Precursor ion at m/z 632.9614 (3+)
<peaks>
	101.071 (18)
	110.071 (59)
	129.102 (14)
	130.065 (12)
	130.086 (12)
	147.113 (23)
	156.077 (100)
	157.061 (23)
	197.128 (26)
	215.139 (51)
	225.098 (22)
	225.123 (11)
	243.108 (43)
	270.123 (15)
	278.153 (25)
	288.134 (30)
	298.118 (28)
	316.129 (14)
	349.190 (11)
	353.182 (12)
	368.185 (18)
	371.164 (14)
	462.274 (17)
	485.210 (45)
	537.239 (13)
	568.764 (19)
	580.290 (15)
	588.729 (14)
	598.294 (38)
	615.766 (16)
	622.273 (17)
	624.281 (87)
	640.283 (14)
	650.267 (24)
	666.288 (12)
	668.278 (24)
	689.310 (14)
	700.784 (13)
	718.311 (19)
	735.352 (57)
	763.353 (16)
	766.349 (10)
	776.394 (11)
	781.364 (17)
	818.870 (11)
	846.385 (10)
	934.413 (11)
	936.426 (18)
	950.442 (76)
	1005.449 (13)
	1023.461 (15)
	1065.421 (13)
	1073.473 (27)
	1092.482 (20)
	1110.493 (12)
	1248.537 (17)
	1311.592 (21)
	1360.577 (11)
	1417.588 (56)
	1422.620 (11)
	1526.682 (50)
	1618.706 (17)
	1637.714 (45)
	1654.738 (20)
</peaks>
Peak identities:
* 147.113 = y1 +K
* 278.153 = y2 +M
* 349.190 = y3 +A
* 462.274 = y4 +L
* 353.182 = y6^2+ +QD
* 776.394 = y7 +A
* 936.426 = y8 +C[+57.0215]
* 1311.592 = y11 +HTH
* 1526.682 = y13 +SQ
* 1654.738 = y14 +Q
* 129.102 = y1-H2O
* 130.086 = y1-NH3
* 1422.620 = y12-NH3
* 1637.714 = y14-NH3
* 818.870 = y14-H2O^2+
* 225.123 = b2-H2O
* 1417.588 = b12-H2O
* 215.139 = a2
* 101.071 = Imm-Q
* 110.071 = Imm-H
Likeliest peptide: ELQSQHTHC[+57.0215]AQDLAMK (0.99)
Mods: carbamidomethylation on C9
Monoisotopic mass: 1895.8618 Da
Mass error: +0.3 ppm
Explained intensity: 32%
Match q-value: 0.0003
Stretches of unproven order: E1-L2, S4-Q5, H6-H8, Q11-D12

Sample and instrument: The digest was prepared with trypsin. The instrument was Orbitrap Fusion Lumos.